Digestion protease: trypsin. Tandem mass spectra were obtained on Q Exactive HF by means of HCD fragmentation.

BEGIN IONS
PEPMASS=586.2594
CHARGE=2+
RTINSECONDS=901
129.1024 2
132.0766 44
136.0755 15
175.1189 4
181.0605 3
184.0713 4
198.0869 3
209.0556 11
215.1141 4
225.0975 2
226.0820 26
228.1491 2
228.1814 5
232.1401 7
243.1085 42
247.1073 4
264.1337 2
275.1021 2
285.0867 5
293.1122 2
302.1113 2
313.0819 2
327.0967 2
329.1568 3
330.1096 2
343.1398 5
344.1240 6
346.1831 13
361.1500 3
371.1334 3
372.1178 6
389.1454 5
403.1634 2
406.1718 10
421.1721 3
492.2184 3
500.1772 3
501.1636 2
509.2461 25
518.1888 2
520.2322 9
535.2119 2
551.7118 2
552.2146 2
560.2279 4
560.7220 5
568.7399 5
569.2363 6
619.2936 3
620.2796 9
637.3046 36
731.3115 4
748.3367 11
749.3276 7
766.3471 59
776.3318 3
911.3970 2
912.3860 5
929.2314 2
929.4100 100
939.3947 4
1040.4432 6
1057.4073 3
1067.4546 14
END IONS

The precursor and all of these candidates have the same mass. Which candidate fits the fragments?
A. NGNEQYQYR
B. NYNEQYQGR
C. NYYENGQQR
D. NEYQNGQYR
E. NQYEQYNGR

E, NQYEQYNGR.

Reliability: 99%
Annotation:
929.4100,y7
766.3471,y6
243.1085,b2
637.3046,y5
226.0820,b2-NH3
509.2461,y4
136.0755,Y immonium
346.1831,y3
748.3367,y6-H2O
406.1718,b3
520.2322,y8-H2O++
620.2796,y5-NH3
232.1401,y2
749.3276,y6-NH3
1040.4432,y8-NH3
912.3860,y7-NH3
389.1454,b3-NH3
215.1141,a2
175.1189,y1
421.1721,internal QYE
329.1568,y3-NH3
492.2184,y4-NH3
275.1021,internal YE-H2O
911.3970,y7-H2O
535.2119,b4
225.0975,b2-H2O
293.1122,internal YE
518.1888,b4-NH3
403.1634,internal QYE-H2O